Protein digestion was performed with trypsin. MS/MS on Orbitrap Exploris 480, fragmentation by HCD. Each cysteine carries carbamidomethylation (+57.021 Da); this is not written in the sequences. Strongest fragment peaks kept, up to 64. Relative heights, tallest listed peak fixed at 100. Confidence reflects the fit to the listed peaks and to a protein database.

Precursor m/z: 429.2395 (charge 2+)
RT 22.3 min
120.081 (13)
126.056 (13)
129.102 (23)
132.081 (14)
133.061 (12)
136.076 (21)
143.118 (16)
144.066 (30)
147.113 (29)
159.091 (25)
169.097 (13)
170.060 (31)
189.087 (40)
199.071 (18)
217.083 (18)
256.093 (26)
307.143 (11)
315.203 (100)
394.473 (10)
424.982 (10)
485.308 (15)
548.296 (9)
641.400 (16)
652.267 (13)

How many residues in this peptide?
The peptide is 9 residues long.

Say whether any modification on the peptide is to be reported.
No.

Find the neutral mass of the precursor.
The expression (m/z − 1.00728) × 2 evaluates to 856.464 Da.

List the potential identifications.
* DTGVGIPAK | 0.95

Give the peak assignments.
147.113 y1+, 315.203 y3+, 485.308 y5+, 641.400 y7+, 217.083 b2+, 129.102 y1-H2O+, 199.071 b2-H2O+, 256.093 b3-H2O+, 189.087 a2+, 169.097 int. PA

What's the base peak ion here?
m/z 315.203: y3+, the last 3 residues (PAK), charge 1+.

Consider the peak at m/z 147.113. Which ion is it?
The ion y1+ gives the peak at m/z 147.113; it corresponds to the last residue (K), charge 1+.

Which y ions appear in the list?
y1, y3, y5 and y7.